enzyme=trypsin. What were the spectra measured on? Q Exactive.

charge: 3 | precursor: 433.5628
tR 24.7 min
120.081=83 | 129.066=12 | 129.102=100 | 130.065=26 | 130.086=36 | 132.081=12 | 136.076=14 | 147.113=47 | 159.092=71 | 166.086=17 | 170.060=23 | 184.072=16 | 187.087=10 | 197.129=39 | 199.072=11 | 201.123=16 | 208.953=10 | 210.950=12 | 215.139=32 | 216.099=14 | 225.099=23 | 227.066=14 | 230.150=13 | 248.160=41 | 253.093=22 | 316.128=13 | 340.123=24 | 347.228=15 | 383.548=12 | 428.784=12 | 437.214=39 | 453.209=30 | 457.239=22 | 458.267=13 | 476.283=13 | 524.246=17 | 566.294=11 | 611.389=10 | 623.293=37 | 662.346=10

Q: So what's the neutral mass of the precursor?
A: The m/z less the proton mass (1.00728), all multiplied by 3, is 1297.667 Da.

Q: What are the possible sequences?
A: ISHDLAWEVTK (0.99)

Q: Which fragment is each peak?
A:
m/z 147.113: y1 +K
m/z 248.160: y2 +T
m/z 347.228: y3 +V
m/z 662.346: y5 +WE
m/z 201.123: b2 +IS
m/z 453.209: b4 +HD
m/z 566.294: b5 +L
m/z 129.102: y1-H2O
m/z 130.086: y1-NH3
m/z 230.150: y2-H2O
m/z 340.123: int. SHD
m/z 437.214: int. HDLA
m/z 159.092: immonium W